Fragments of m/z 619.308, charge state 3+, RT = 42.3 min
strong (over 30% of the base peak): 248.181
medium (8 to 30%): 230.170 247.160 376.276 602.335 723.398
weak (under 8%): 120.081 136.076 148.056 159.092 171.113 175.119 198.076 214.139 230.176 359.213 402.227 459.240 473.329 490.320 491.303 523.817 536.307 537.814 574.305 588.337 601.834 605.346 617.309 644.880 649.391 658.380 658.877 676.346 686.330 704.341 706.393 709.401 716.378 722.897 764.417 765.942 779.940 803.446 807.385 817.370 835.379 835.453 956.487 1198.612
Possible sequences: {"(tmt)-GGDGTSMWADLC(cam)K(tmt)": "near certain, 99%"}
Monoisotopic mass: 1854.9010 Da | Matched intensity: 23% | Neutral mass: 1854.902 Da | Order not shown by the fragments: G1-D3, G4-T5
Peak identities:
Imm-W	159.092
whole tag	230.170
y1	376.276
b3	459.240
y2	536.307
b5	617.309
y3	649.391
a6	676.346
b6-18	686.330
b6	704.341
y4	764.417
a7	807.385
b7-18	817.370
b7	835.379
y5	835.453

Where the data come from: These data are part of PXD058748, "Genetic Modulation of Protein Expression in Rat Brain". Source organism: Rattus norvegicus. Recorded for this sample: material: whole brain. The protease used was trypsin. Which instrument and fragmentation? Orbitrap Fusion and HCD.